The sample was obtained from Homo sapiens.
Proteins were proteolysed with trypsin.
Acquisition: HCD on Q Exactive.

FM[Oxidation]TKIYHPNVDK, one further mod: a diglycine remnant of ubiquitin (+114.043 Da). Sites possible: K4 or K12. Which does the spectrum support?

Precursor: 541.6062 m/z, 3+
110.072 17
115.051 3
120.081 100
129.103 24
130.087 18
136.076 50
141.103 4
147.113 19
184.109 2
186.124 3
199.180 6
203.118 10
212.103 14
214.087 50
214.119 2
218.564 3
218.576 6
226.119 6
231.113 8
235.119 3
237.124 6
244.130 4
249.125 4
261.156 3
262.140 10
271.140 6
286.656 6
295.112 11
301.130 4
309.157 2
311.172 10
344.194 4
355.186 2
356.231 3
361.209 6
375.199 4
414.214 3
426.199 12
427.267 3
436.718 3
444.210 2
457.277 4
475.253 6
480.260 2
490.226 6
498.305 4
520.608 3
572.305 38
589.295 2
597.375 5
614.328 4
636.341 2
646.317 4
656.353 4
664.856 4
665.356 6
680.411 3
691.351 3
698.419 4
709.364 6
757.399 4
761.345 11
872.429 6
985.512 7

Fits K4, not K12: y1 at 147.113, y2 at 262.140 and y5 at 572.305. FM[Oxidation]TK[GG]IYHPNVDK, modified at K4.

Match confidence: very strong, 99%
What each peak is: 147.113 -> y1 | 262.140 -> y2 | 361.209 -> y3 | 475.253 -> y4 | 572.305 -> y5 | 286.656 -> y5++ | 709.364 -> y6 | 355.186 -> y6++ | 872.429 -> y7 | 436.718 -> y7++ | 985.512 -> y8 | 614.328 -> y9++ | 664.856 -> y10++ | 295.112 -> b2 | 129.103 -> y1-H2O | 130.087 -> y1-NH3 | 244.130 -> y2-H2O | 691.351 -> y6-H2O | 231.113 -> b2-CH4SO | 184.109 -> int(PN-CO) | 186.124 -> int(NV-CO) | 212.103 -> int(PN) | 214.119 -> int(NV) | 235.119 -> int(HP) | 301.130 -> int(YH) | 311.172 -> int(PNV) | 344.194 -> int(TK[GG]) | 356.231 -> int(K[GG]I) | 414.214 -> int(IYH) | 426.199 -> int(PNVD) | 457.277 -> int(TK[GG]I) | 656.353 -> int(K[GG]IYH) | 110.072 -> H immonium | 120.081 -> F immonium | 136.076 -> Y immonium | 665.356 -> y10++ iso1